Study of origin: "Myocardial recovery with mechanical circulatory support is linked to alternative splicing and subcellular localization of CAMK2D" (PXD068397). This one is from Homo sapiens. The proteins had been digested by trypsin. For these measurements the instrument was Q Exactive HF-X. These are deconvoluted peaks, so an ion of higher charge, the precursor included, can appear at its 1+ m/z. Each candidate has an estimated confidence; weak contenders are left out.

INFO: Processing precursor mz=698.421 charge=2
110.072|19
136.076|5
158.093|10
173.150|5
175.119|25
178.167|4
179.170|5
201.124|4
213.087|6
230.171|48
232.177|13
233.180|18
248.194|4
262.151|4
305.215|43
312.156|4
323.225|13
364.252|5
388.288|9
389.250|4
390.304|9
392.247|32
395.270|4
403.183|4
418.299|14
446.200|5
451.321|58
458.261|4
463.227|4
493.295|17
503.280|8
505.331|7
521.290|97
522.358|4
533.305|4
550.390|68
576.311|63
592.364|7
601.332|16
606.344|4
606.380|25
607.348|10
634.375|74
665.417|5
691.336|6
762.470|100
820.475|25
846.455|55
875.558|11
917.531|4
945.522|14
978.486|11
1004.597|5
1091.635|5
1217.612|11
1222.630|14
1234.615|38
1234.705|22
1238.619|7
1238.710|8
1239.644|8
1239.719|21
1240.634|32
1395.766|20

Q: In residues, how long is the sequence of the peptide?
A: It contains 7 residues.

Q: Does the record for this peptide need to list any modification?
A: Yes. Modification list: a TMTpro tag on the N-terminus and a TMTpro tag on K7.

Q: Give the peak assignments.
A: 451.32 [y1]; 550.39 [y2]; 665.42 [y3]; 762.47 [y4]; 875.56 [y5]; 1004.60 [y6]; 392.25 [b1]; 521.29 [b2]; 634.38 [b3]; 846.46 [b5]; 945.52 [b6]; 503.28 [b2-H2O]; 364.25 [a1]; 493.30 [a2]; 606.38 [a3]; 917.53 [a6]; 213.09 [int(PD)]; 312.16 [int(PDV)]; 305.22 [tag ion]

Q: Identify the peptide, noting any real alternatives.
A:
1) [TMTpro]-SELPDVK[TMTpro], 99%

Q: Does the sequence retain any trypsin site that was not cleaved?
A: No site was missed.